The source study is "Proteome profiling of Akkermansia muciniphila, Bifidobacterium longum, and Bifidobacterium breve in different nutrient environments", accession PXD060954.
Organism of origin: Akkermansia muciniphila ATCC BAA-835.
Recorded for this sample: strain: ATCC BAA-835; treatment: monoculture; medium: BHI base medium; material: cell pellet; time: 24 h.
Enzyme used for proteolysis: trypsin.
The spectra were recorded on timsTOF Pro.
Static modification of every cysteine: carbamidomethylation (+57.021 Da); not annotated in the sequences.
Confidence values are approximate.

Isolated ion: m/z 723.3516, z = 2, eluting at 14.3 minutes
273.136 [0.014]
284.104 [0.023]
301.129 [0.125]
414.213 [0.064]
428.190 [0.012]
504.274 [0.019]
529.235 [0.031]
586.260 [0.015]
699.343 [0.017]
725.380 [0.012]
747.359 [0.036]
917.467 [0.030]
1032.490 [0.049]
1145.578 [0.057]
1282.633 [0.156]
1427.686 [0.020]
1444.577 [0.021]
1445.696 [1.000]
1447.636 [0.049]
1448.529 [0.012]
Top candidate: YHIDGIQDSLER 0.99
Modifications: none | Chemical formula: C62H96N18O22 | Precursor mass error: -4.2 ppm | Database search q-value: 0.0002 | From protein: ROK family protein (Amuc_0590, B2UPF0) | Observed mass: 1444.689 Da | Termini: one end was not made by the enzyme | Order taken from the database: Q7-D8, S9-R12
Labelled peaks:
a2+: 273.136
b2+: 301.129
b3+: 414.213
y4+: 504.274
b4+: 529.235
b5+: 586.260
b6+: 699.343
y6+: 747.359
y8+: 917.467
y9+: 1032.490
y10+: 1145.578
y11+: 1282.633
prec+: 1445.696